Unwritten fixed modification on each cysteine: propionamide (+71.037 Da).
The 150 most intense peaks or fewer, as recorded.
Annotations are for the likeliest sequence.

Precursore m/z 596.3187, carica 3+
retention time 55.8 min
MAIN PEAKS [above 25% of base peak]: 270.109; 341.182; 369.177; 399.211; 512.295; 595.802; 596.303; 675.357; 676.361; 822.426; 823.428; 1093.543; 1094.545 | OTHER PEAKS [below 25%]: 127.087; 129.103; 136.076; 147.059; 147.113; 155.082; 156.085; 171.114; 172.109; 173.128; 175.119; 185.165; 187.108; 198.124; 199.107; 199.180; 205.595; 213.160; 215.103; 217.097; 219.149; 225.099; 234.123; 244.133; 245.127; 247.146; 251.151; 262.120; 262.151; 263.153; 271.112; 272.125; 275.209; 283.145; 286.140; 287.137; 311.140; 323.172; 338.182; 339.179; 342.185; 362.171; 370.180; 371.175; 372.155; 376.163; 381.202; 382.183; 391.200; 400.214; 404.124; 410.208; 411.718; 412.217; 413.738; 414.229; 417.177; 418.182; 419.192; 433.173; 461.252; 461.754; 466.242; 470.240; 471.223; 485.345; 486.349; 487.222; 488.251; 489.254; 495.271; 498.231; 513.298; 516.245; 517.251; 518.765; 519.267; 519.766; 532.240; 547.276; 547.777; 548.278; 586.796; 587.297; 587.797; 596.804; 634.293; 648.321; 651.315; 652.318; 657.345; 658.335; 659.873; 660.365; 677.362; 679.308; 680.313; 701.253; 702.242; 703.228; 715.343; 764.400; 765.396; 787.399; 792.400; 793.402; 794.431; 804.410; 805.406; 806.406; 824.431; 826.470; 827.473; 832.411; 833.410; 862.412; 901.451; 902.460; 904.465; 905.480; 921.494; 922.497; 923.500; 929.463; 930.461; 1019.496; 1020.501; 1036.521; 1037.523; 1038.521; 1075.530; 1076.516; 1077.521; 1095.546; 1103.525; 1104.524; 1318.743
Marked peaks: y1 +K (147.113), y4 +PKL (485.345), y7 +PED (826.470), y7²⁺ (413.738), b2 +VL (213.160), b7 (715.343), b8 +F (862.412), y1-H2O (129.103), a2 (185.165), y4 13C (486.349), y7 13C (827.473)
Leading candidate: VLCGGDVFVPEDPKLK (90%)
Modified residues: only the fixed ones; Chemical formula: C81H131N19O24S; Calculated monoisotopic mass: 1785.9335 Da; Share of listed intensity explained: 2%; Bonds covered: 6 of 15; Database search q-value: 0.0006; Protein: 4-trimethylaminobutyraldehyde dehydrogenase (ALDH9A1, Q2KJH9)

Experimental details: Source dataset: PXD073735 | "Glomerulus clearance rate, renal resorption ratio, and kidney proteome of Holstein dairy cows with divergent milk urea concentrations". Species of origin: Bos taurus. Enzyme: trypsin. The mass spectrometer was Q Exactive HF.